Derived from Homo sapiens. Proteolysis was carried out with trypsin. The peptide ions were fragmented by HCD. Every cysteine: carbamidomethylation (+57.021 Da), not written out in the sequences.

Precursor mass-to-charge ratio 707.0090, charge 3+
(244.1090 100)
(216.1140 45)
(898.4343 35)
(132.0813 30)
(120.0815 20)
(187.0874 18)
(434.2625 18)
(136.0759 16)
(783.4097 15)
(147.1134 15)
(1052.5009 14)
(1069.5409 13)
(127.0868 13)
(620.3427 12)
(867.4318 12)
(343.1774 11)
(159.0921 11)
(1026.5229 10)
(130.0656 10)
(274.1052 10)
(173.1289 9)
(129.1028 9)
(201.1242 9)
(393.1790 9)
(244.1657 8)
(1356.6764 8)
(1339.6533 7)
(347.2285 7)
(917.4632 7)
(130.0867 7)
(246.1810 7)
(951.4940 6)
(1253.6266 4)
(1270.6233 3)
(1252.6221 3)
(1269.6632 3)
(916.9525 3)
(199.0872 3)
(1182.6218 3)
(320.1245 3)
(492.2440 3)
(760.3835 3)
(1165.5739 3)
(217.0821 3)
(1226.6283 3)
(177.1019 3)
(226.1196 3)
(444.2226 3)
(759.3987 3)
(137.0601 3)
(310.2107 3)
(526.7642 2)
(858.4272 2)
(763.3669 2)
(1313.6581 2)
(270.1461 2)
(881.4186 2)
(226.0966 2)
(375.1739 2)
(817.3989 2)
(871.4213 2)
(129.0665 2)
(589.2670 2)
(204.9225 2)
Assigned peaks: 244.11 [b2] | 216.11 [a2] | 898.43 [y7] | 120.08 [immonium F] | 434.26 [y4] | 136.08 [immonium Y] | 783.41 [y6] | 147.11 [y1] | 1052.50 [y8-NH3] | 1069.54 [y8] | 620.34 [y5] | 343.18 [b3] | 159.09 [immonium W] | 274.11 [int TDG] | 173.13 [int VT-CO] | 129.10 [y1-H2O] | 201.12 [int VT] | 1356.68 [y11] | 1339.65 [y11-NH3] | 347.23 [y3] | 130.09 [y1-NH3] | 246.18 [y2] | 1253.63 [y10-NH3 isotope] | 1252.62 [y10-NH3] | 1269.66 [y10] | 1182.62 [y9] | 320.12 [int DGF] | 1165.57 [y9-NH3] | 217.08 [int TD] | 444.22 [b4] | 526.76 [y8-NH3++] | 881.42 [y7-NH3] | 226.10 [b2-H2O]
Candidates: {"GWVTDGFSSLK[Carbamyl]DYWSTVK": "secure, 98%"}
Modifications: carbamylation on K11
Monoisotopic mass: 2118.0058 Da
Bond coverage: 14 of 17
Protein: Apolipoprotein C-III (APOC3, P02656)
Position in protein: 61-78
Organism: Homo sapiens
Neutral mass: 2118.005 Da